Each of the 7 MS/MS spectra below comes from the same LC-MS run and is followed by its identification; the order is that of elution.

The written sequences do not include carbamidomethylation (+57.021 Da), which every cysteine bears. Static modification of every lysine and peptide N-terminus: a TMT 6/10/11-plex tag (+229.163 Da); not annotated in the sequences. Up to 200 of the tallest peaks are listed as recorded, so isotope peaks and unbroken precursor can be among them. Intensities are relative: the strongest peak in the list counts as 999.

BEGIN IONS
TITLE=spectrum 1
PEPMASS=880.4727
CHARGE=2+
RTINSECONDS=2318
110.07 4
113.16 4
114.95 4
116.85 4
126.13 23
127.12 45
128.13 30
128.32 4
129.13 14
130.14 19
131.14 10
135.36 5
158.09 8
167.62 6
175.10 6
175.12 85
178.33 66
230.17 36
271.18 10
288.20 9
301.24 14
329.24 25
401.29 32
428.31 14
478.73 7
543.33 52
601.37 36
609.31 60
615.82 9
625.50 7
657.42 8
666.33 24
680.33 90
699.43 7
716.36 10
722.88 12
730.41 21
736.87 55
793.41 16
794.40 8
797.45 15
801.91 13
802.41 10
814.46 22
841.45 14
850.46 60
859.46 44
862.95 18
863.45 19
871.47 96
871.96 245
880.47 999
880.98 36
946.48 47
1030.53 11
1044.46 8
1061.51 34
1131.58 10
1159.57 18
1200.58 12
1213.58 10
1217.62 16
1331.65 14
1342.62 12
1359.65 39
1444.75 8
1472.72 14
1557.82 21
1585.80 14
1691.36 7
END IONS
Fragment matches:
m/z 175.12: y1 +R
m/z 288.20: y2 +I
m/z 401.29: y3 +I
m/z 601.37: y5 +AE
m/z 730.41: y6 +E
m/z 859.46: y7 +E
m/z 946.48: y8 +S
m/z 1061.51: y9 +D
m/z 1217.62: y10 +R
m/z 609.31: y10++
m/z 716.36: y12++ +VD
m/z 329.24: b1 +V
m/z 428.31: b2 +V
m/z 543.33: b3 +D
m/z 699.43: b4 +R
m/z 814.46: b5 +D
m/z 1030.53: b7 +SE
m/z 1159.57: b8 +E
m/z 615.82: b9++ +A
m/z 1359.65: b10 +E
m/z 680.33: b10++
m/z 736.87: b11++ +I
m/z 1585.80: b12 +I
m/z 793.41: b12++
m/z 158.09: y1-NH3
m/z 271.18: y2-NH3
m/z 841.45: y7-H2O
m/z 1200.58: y10-NH3
m/z 1213.58: b9-NH3
m/z 1342.62: b10-NH3
m/z 301.24: a1
m/z 1131.58: a8
m/z 1557.82: a12
m/z 871.47: parent-H2O++
m/z 871.96: parent-NH3++
m/z 880.47: parent++
m/z 230.17: whole tag
m/z 126.13: tag reporter
m/z 127.12: tag reporter
m/z 128.13: tag reporter
m/z 129.13: tag reporter
m/z 130.14: tag reporter
m/z 131.14: tag reporter
m/z 880.98: parent++ isotope
Match: VVDRDSEEAEIIR, probability 0.99

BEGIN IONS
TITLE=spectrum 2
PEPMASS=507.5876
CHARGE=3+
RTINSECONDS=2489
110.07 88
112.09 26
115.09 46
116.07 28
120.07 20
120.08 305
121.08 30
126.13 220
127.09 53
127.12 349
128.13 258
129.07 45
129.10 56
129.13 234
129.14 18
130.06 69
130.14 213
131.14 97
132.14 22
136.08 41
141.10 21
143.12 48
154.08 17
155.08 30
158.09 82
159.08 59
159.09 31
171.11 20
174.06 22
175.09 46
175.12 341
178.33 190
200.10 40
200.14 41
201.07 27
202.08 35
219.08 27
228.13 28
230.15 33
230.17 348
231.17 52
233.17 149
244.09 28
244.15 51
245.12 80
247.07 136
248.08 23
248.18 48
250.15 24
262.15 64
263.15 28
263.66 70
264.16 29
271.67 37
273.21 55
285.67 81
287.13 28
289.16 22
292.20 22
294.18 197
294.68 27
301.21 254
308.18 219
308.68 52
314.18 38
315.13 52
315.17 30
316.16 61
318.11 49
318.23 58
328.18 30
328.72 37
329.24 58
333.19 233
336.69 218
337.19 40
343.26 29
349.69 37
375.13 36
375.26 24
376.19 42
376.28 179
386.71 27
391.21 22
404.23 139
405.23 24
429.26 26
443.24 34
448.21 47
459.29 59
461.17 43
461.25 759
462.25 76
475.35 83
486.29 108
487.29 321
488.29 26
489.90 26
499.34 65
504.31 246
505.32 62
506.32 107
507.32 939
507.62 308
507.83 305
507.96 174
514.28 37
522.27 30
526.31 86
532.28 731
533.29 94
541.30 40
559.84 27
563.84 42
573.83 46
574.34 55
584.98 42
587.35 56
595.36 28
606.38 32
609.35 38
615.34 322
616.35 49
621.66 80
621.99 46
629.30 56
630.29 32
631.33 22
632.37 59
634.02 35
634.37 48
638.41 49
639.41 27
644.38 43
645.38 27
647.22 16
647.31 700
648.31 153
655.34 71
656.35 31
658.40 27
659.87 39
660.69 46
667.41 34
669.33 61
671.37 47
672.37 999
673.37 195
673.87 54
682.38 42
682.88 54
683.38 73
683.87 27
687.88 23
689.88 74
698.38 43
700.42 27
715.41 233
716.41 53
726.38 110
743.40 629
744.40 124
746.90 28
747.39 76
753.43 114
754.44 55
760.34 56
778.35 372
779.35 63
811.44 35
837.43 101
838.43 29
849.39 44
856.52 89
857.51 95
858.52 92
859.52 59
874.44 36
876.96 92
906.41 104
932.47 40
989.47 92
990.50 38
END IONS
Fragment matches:
m/z 175.12: y1 +R
m/z 262.15: y2 +S
m/z 333.19: y3 +A
m/z 404.23: y4 +A
m/z 461.25: y5 +G
m/z 532.28: y6 +A
m/z 647.31: y7 +D
m/z 778.35: y8 +M
m/z 849.39: y9 +A
m/z 906.41: y10 +G
m/z 301.21: b1 +A
m/z 615.34: b3 +WQ
m/z 672.37: b4 +G
m/z 743.40: b5 +A
m/z 874.44: b6 +M
m/z 989.47: b7 +D
m/z 158.09: y1-NH3
m/z 245.12: y2-NH3
m/z 316.16: y3-NH3
m/z 443.24: y5-H2O
m/z 514.28: y6-H2O
m/z 629.30: y7-H2O
m/z 630.29: y7-NH3
m/z 760.34: y8-H2O
m/z 655.34: b4-NH3
m/z 726.38: b5-NH3
m/z 273.21: a1
m/z 459.29: a2
m/z 587.35: a3
m/z 644.38: a4
m/z 715.41: a5
m/z 129.07: GA internal
m/z 159.08: AS internal
m/z 200.10: AGA internal
m/z 219.08: MD-CO internal
m/z 244.09: DAG internal
m/z 247.07: MD internal
m/z 287.13: GAAS internal
m/z 315.13: DAGA internal
m/z 318.11: AMD internal
m/z 375.13: GAMD internal
m/z 112.09: imm R-NH3
m/z 159.09: imm W
m/z 230.17: whole tag
m/z 126.13: tag reporter
m/z 127.12: tag reporter
m/z 128.13: tag reporter
m/z 129.13: tag reporter
m/z 129.14: tag reporter
m/z 130.14: tag reporter
m/z 131.14: tag reporter
m/z 132.14: tag reporter isotope
m/z 231.17: whole tag isotope
m/z 248.08: MD internal isotope
m/z 263.15: y2 isotope
m/z 405.23: y4 isotope
m/z 462.25: y5 isotope
m/z 533.29: y6 isotope
m/z 616.35: b3 isotope
m/z 645.38: a4 isotope
m/z 648.31: y7 isotope
m/z 656.35: b4-NH3 isotope
m/z 673.37: b4 isotope
m/z 716.41: a5 isotope
m/z 744.40: b5 isotope
m/z 779.35: y8 isotope
Match: AWQGAMDAGAASR, probability 0.99

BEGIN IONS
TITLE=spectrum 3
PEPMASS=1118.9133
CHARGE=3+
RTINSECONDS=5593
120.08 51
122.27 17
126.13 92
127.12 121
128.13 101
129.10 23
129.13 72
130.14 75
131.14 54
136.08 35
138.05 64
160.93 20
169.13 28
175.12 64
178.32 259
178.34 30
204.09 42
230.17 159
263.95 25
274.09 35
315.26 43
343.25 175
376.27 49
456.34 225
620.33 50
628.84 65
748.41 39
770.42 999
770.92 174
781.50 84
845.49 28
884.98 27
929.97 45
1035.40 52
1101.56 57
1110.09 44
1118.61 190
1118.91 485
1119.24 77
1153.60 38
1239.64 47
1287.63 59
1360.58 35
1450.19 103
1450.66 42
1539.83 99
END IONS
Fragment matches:
m/z 175.12: y1 +R
m/z 628.84: y10++
m/z 1539.83: y13 +PSV
m/z 770.42: y13++
m/z 929.97: y16++ +GFD
m/z 1101.56: y19++ +LTE
m/z 1287.63: y22++ +PCD
m/z 1450.19: y25++ +PVE
m/z 343.25: b1 +L
m/z 456.34: b2 +L
m/z 781.50: b5 +PVE
m/z 1153.60: b8 +PCD
m/z 1239.64: y10-NH3
m/z 620.33: y10-NH3++
m/z 315.26: a1
m/z 1118.91: parent+++
m/z 120.08: imm F
m/z 136.08: imm Y
m/z 230.17: whole tag
m/z 126.13: tag reporter
m/z 127.12: tag reporter
m/z 128.13: tag reporter
m/z 129.13: tag reporter
m/z 130.14: tag reporter
m/z 131.14: tag reporter
m/z 770.92: y13++ isotope
Match: LLPVEPCDLTEGFDPSVPPRTPQEYLR, probability 0.90

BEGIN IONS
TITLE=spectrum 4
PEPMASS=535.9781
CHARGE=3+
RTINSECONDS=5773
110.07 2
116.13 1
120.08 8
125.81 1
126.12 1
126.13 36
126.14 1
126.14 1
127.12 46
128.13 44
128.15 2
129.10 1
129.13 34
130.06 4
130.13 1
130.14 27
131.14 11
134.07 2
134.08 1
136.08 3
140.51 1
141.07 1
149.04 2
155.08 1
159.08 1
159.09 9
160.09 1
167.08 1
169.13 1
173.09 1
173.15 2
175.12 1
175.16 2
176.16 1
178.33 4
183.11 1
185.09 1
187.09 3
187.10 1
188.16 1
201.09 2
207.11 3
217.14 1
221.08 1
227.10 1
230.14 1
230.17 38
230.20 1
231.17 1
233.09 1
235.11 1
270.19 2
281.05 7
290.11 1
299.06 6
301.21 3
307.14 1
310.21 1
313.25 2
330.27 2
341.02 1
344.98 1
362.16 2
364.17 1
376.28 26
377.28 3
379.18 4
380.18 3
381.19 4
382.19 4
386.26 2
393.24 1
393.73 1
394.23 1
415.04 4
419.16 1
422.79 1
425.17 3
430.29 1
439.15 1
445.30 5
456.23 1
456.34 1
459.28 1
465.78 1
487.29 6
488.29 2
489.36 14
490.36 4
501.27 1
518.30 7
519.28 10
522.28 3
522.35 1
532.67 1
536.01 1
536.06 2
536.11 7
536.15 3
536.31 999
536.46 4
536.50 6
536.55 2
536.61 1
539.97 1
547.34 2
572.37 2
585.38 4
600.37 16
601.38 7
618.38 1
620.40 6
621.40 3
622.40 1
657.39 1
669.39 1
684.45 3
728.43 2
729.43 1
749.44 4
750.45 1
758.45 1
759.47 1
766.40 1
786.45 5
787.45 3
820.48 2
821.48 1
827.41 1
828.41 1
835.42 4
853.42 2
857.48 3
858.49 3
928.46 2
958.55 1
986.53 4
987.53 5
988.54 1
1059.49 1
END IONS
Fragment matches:
m/z 376.28: y1 +K
m/z 489.36: y2 +L
m/z 620.40: y3 +M
m/z 749.44: y4 +E
m/z 820.48: y5 +A
m/z 301.21: b1 +A
m/z 487.29: b2 +W
m/z 600.37: b3 +L
m/z 786.45: b4 +W
m/z 857.48: b5 +A
m/z 986.53: b6 +E
m/z 459.28: a2
m/z 572.37: a3
m/z 758.45: a4
m/z 159.09: imm W
m/z 230.17: whole tag
m/z 126.12: tag reporter
m/z 126.13: tag reporter
m/z 126.14: tag reporter
m/z 127.12: tag reporter
m/z 128.13: tag reporter
m/z 129.13: tag reporter
m/z 130.13: tag reporter
m/z 130.14: tag reporter
m/z 131.14: tag reporter
m/z 160.09: imm W isotope
m/z 231.17: whole tag isotope
m/z 377.28: y1 isotope
m/z 488.29: b2 isotope
m/z 490.36: y2 isotope
m/z 601.38: b3 isotope
m/z 621.40: y3 isotope
m/z 622.40: y3 2nd isotope
m/z 787.45: b4 isotope
m/z 821.48: y5 isotope
m/z 858.49: b5 isotope
m/z 987.53: b6 isotope
Match: AWLWAEMLK, probability 0.99

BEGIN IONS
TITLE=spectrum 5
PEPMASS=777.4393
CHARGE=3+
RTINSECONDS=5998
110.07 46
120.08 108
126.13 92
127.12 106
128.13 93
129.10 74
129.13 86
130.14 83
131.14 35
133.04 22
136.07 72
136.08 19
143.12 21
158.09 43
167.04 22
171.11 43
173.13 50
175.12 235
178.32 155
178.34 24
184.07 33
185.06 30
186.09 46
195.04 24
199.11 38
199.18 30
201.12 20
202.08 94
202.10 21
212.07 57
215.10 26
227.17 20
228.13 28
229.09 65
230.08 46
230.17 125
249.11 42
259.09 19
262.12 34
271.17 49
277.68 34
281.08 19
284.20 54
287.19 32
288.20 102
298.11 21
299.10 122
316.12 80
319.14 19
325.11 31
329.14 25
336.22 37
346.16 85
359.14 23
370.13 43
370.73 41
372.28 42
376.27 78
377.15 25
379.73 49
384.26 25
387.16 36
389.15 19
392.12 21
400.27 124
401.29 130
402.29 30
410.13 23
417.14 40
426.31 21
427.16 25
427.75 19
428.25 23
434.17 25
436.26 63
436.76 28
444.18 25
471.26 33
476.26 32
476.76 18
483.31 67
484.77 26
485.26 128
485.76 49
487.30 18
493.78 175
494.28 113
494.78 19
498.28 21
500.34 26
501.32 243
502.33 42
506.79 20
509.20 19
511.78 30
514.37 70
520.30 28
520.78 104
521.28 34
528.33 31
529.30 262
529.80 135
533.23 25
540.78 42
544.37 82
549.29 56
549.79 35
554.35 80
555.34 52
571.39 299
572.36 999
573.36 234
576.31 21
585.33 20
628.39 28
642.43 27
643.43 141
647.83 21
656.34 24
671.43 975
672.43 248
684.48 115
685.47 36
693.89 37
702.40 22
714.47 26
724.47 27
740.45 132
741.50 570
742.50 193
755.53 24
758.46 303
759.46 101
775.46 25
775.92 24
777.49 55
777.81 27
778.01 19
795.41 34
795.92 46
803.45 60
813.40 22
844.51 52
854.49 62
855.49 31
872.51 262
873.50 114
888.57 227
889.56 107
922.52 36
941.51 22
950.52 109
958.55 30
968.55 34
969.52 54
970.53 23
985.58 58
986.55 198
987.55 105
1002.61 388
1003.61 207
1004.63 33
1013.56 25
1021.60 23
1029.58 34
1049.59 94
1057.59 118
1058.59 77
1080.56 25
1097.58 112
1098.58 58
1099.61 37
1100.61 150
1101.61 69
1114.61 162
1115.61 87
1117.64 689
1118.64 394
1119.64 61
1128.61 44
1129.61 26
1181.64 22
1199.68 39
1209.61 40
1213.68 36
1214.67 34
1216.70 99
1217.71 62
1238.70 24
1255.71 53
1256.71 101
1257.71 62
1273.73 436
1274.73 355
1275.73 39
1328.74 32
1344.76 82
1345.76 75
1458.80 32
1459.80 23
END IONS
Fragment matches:
m/z 175.12: y1 +R
m/z 288.20: y2 +L
m/z 401.29: y3 +L
m/z 514.37: y4 +L
m/z 571.39: y5 +G
m/z 684.48: y6 +L
m/z 741.50: y7 +G
m/z 888.57: y8 +F
m/z 1002.61: y9 +N
m/z 1117.64: y10 +D
m/z 1216.70: y11 +V
m/z 1273.73: y12 +G
m/z 1344.76: y13 +A
m/z 1458.80: y14 +N
m/z 287.19: b1 +G
m/z 400.27: b2 +L
m/z 501.32: b3 +T
m/z 572.36: b4 +A
m/z 671.43: b5 +V
m/z 758.46: b6 +S
m/z 872.51: b7 +N
m/z 986.55: b8 +N
m/z 1057.59: b9 +A
m/z 1114.61: b10 +G
m/z 1213.68: b11 +V
m/z 158.09: y1-NH3
m/z 271.17: y2-NH3
m/z 384.26: y3-NH3
m/z 724.47: y7-NH3
m/z 985.58: y9-NH3
m/z 1099.61: y10-H2O
m/z 1100.61: y10-NH3
m/z 1199.68: y11-NH3
m/z 1255.71: y12-H2O
m/z 1256.71: y12-NH3
m/z 1013.56: y20-H2O++
m/z 483.31: b3-H2O
m/z 554.35: b4-H2O
m/z 740.45: b6-H2O
m/z 854.49: b7-H2O
m/z 969.52: b8-NH3
m/z 1097.58: b10-NH3
m/z 372.28: a2
m/z 544.37: a4
m/z 643.43: a5
m/z 844.51: a7
m/z 958.55: a8
m/z 1029.58: a9
m/z 143.12: AV-CO internal
m/z 171.11: AV internal
m/z 184.07: SN-H2O internal
m/z 186.09: NA internal
m/z 199.18: LL-CO internal
m/z 202.08: SN internal
m/z 215.10: VD internal
m/z 227.17: LL internal
m/z 228.13: AGV internal
m/z 229.09: NN internal
m/z 230.08: DN internal
m/z 262.12: NF internal
m/z 284.20: LGL internal
m/z 316.12: SNN internal
m/z 319.14: NFG internal
m/z 329.14: VDN internal
m/z 377.15: DNF internal
m/z 434.17: DNFG internal
m/z 120.08: imm F
m/z 230.17: whole tag
m/z 126.13: tag reporter
m/z 127.12: tag reporter
m/z 128.13: tag reporter
m/z 129.13: tag reporter
m/z 130.14: tag reporter
m/z 131.14: tag reporter
m/z 402.29: y3 isotope
m/z 502.33: b3 isotope
m/z 573.36: b4 isotope
m/z 672.43: b5 isotope
m/z 685.47: y6 isotope
m/z 742.50: y7 isotope
m/z 759.46: b6 isotope
m/z 855.49: b7-H2O isotope
m/z 873.50: b7 isotope
m/z 889.56: y8 isotope
m/z 970.53: b8-NH3 isotope
m/z 987.55: b8 isotope
m/z 1003.61: y9 isotope
m/z 1058.59: b9 isotope
m/z 1098.58: b10-NH3 isotope
m/z 1101.61: y10-NH3 isotope
m/z 1115.61: b10 isotope
m/z 1118.64: y10 isotope
m/z 1119.64: y10 2nd isotope
m/z 1217.71: y11 isotope
m/z 1257.71: y12-NH3 isotope
m/z 1274.73: y12 isotope
m/z 1275.73: y12 2nd isotope
m/z 1345.76: y13 isotope
m/z 1459.80: y14 isotope
Match: GLTAVSNNAGVDNFGLGLLLR, probability 0.99

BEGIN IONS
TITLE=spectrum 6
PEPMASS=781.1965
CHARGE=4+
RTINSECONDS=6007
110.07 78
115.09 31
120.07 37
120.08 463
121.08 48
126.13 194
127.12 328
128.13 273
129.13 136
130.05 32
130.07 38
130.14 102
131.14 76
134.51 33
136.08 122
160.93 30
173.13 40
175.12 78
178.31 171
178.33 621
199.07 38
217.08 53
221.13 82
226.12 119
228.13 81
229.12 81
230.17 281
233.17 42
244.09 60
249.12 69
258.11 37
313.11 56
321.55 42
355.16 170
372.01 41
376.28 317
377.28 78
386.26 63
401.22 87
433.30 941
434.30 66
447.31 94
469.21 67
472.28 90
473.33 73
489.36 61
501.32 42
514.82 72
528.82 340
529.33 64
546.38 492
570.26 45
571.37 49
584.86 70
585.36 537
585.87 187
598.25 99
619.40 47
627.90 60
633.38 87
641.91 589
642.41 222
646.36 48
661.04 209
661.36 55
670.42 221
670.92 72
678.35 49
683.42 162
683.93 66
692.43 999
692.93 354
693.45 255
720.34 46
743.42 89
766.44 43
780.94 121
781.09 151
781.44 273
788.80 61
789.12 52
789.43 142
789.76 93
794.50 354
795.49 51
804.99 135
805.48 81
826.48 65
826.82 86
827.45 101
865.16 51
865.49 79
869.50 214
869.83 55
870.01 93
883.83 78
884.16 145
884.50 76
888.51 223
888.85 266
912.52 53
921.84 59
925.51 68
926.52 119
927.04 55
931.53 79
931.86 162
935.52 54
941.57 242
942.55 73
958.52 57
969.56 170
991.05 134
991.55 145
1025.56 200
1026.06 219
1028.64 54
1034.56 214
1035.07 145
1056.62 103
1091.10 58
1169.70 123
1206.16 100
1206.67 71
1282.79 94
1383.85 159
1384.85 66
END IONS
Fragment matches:
m/z 376.28: y1 +K
m/z 433.30: y2 +G
m/z 546.38: y3 +L
m/z 693.45: y4 +F
m/z 794.50: y5 +T
m/z 941.57: y6 +F
m/z 472.28: b7++
m/z 528.82: b8++ +L
m/z 585.36: b9++ +L
m/z 1282.79: b10 +L
m/z 641.91: b10++
m/z 1383.85: b11 +T
m/z 692.43: b11++
m/z 804.99: b13++ +PQ
m/z 869.50: b14++ +E
m/z 926.52: b15++ +N
m/z 991.05: b16++ +E
m/z 1034.56: b17++ +S
m/z 1091.10: b18++ +L
m/z 683.42: b11-H2O++
m/z 1025.56: b17-H2O++
m/z 1206.16: b20-H2O++
m/z 199.07: ES-H2O internal
m/z 217.08: ES internal
m/z 221.13: FT-CO internal
m/z 226.12: PQ internal
m/z 244.09: EN internal
m/z 249.12: FT internal
m/z 258.11: QE internal
m/z 355.16: PQE internal
m/z 469.21: PQEN internal
m/z 598.25: PQENE internal
m/z 120.08: imm F
m/z 230.17: whole tag
m/z 126.13: tag reporter
m/z 127.12: tag reporter
m/z 128.13: tag reporter
m/z 129.13: tag reporter
m/z 130.14: tag reporter
m/z 131.14: tag reporter
m/z 121.08: imm F isotope
m/z 377.28: y1 isotope
m/z 434.30: y2 isotope
m/z 529.33: b8++ isotope
m/z 585.87: b9++ isotope
m/z 642.41: b10++ isotope
m/z 692.93: b11++ isotope
m/z 795.49: y5 isotope
m/z 805.48: b13++ isotope
m/z 870.01: b14++ isotope
m/z 991.55: b16++ isotope
m/z 1026.06: b17-H2O++ isotope
m/z 1035.07: b17++ isotope
m/z 1206.67: b20-H2O++ isotope
m/z 1384.85: b11 isotope
Match: RVTNVGSLLLTPQENESLFTFLGK, probability 0.99

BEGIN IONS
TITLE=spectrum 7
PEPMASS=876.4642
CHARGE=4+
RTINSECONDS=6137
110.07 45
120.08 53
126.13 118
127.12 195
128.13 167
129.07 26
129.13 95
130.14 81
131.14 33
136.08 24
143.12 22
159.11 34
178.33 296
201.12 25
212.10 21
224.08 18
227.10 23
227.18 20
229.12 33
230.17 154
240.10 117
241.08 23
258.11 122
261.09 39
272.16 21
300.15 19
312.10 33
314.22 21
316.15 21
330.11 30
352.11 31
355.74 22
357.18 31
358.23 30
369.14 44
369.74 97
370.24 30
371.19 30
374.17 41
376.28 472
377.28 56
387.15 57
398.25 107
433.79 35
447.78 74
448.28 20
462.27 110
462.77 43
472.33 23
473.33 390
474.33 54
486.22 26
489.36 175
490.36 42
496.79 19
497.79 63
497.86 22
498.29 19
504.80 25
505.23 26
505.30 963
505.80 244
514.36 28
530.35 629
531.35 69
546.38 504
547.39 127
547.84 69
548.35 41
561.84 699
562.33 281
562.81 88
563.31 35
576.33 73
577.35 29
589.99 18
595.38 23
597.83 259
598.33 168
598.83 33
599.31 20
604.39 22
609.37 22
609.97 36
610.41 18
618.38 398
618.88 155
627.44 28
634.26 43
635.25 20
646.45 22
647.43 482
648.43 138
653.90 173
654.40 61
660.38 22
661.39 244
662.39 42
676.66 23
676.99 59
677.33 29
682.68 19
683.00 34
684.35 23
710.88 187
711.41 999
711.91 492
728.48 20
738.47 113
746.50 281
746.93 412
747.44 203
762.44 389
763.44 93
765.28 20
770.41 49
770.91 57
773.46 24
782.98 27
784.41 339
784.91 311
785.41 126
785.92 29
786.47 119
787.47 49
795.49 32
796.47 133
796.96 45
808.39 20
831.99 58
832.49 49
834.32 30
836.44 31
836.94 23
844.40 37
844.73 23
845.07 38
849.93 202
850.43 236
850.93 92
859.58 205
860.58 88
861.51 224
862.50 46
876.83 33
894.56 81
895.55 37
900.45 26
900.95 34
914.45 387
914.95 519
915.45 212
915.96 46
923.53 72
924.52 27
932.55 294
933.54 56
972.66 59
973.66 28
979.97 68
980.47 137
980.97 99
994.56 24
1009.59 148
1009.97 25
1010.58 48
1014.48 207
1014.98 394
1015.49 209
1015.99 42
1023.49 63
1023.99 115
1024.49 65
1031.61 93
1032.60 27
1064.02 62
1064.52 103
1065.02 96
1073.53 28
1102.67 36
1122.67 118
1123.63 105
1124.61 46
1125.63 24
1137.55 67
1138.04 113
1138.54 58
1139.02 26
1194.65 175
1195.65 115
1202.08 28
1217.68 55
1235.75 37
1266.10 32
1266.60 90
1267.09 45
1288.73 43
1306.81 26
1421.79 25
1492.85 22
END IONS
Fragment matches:
m/z 376.28: y1 +K
m/z 489.36: y2 +I
m/z 546.38: y3 +G
m/z 647.43: y4 +T
m/z 746.50: y5 +V
m/z 859.58: y6 +L
m/z 972.66: y7 +I
m/z 358.23: b1 +Q
m/z 505.30: b2 +F
m/z 576.33: b3 +A
m/z 786.47: b5 +PI
m/z 923.53: b6 +H
m/z 462.27: b6++
m/z 994.56: b7 +A
m/z 497.79: b7++
m/z 1194.65: b9 +EA
m/z 597.83: b9++
m/z 710.88: b11++ +PE
m/z 784.41: b12++ +F
m/z 849.93: b13++ +M
m/z 914.45: b14++ +E
m/z 979.97: b15++ +M
m/z 1023.49: b16++ +S
m/z 1137.55: b18++ +VE
m/z 1266.10: b20++ +QE
m/z 1014.48: b16-H2O++
m/z 1014.98: b16-NH3++
m/z 1064.02: b17-H2O++
m/z 1064.52: b17-NH3++
m/z 201.12: VT internal
m/z 227.10: PE internal
m/z 227.18: IL internal
m/z 229.12: VE internal
m/z 240.10: EQ-H2O internal
m/z 258.11: EQ internal
m/z 261.09: ME internal
m/z 272.16: TGI internal
m/z 316.15: SVE internal
m/z 357.18: VEQ internal
m/z 369.14: EQE-H2O internal
m/z 374.17: PEF internal
m/z 387.15: EQE internal
m/z 486.22: VEQE internal
m/z 634.26: PEFME internal
m/z 110.07: imm H
m/z 120.08: imm F
m/z 230.17: whole tag
m/z 126.13: tag reporter
m/z 127.12: tag reporter
m/z 128.13: tag reporter
m/z 129.13: tag reporter
m/z 130.14: tag reporter
m/z 131.14: tag reporter
m/z 377.28: y1 isotope
m/z 462.77: b6++ isotope
m/z 490.36: y2 isotope
m/z 547.39: y3 isotope
m/z 598.33: b9++ isotope
m/z 598.83: b9++ 2nd isotope
m/z 648.43: y4 isotope
m/z 784.91: b12++ isotope
m/z 785.41: b12++ 2nd isotope
m/z 785.92: b12++ 3rd isotope
m/z 787.47: b5 isotope
m/z 850.43: b13++ isotope
m/z 850.93: b13++ 2nd isotope
m/z 860.58: y6 isotope
m/z 914.95: b14++ isotope
m/z 915.45: b14++ 2nd isotope
m/z 915.96: b14++ 3rd isotope
m/z 973.66: y7 isotope
m/z 980.47: b15++ isotope
m/z 980.97: b15++ 2nd isotope
m/z 1015.49: b16-NH3++ isotope
m/z 1015.99: b16-NH3++ 2nd isotope
m/z 1023.99: b16++ isotope
m/z 1024.49: b16++ 2nd isotope
m/z 1065.02: b17-NH3++ isotope
m/z 1138.04: b18++ isotope
m/z 1138.54: b18++ 2nd isotope
m/z 1195.65: b9 isotope
m/z 1266.60: b20++ isotope
Match: QFAPIHAEAPEFMEMSVEQEILVTGIK, probability 0.99

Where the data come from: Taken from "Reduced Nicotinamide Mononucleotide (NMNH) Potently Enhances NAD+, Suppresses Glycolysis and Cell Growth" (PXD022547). organism=Homo sapiens. Experimental condition: material: cultured cells. Proteolytic enzyme: trypsin. Precursors were fragmented using HCD; instrument: Orbitrap Fusion Lumos.